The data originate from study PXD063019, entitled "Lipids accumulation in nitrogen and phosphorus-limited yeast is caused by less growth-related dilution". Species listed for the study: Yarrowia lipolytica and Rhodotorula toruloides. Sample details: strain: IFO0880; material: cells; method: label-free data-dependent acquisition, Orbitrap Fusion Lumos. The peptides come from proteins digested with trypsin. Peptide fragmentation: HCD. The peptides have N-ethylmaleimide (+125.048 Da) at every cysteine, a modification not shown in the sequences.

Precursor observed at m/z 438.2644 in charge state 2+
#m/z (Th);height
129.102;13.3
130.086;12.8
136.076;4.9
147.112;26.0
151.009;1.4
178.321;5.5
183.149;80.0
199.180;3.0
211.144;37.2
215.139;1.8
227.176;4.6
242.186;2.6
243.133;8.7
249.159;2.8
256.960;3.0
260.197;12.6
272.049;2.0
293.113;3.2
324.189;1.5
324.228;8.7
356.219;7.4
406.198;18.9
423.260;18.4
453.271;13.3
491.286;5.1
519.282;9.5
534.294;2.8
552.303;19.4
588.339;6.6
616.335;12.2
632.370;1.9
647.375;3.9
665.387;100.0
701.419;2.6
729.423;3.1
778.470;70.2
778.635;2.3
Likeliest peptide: PLLEYLK
Conf.: near certain
Modifications: none; Calculated monoisotopic mass: 874.5164 Da; Mass error: -2.5 ppm; Intensity explained: 96%; Backbone bonds with an ion: 6 of 6; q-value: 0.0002; Precursor neutral mass: 874.514 Da
What each peak is: y1-H2O (129.102) | y1-NH3 (130.086) | imm. Y (136.076) | y1 (147.112) | a2 (183.149) | internal-LL-CO (199.180) | b2 (211.144) | internal-LE-CO (215.139) | internal-LL (227.176) | y2-H2O (242.186) | internal-LE (243.133) | y2 (260.197) | internal-EY (293.113) | y5-H2O 2+ (324.189) | b3 (324.228) | internal-LLE (356.219) | internal-LEY (406.198) | y3 (423.260) | b4 (453.271) | internal-LLEY (519.282) | y4-H2O (534.294) | y4 (552.303) | a5 (588.339) | b5 (616.335) | y5-H2O (647.375) | y5 (665.387) | a6 (701.419) | b6 (729.423) | y6 (778.470)